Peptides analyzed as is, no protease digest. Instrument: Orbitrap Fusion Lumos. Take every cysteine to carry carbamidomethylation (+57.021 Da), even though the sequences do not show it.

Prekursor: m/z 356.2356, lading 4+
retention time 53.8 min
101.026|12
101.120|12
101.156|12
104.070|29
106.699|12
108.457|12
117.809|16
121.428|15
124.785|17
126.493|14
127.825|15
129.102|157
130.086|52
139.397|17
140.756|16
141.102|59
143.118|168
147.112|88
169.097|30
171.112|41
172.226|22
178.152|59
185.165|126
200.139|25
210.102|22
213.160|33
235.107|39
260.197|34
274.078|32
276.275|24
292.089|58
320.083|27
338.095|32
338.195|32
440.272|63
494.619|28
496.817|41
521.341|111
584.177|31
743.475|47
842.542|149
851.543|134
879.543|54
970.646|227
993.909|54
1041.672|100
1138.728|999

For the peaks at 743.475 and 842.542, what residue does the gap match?
A residue mass of 99.068, that of valine (V), matches the observed gap of 99.067.

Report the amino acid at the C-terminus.
K, that is, lysine.

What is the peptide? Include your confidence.
AVIPAKVVREVLK
Assignment confidence: 99%

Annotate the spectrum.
{"129.102": "y1-H2O", "130.086": "y1-NH3", "141.102": "internal PA-CO", "143.118": "a2", "147.112": "y1", "169.097": "internal PA", "171.112": "b2", "185.165": "internal VI-CO", "200.139": "internal AK", "213.160": "internal VI", "260.197": "y2", "521.341": "y9++", "743.475": "y6", "842.542": "y7", "970.646": "y8", "1041.672": "y9", "1138.728": "y10"}

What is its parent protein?
3-hydroxy-3-methylglutaryl-coenzyme A reductase (HMGCR, P04035), residues 710 to 722.

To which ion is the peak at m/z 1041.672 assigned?
Peak at m/z 1041.672, assigned y9: the last 9 residues (AKVVREVLK), charge 1+.

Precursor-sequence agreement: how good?
The theoretical value, m/z 356.2355, yields a relative error of +0.2 ppm.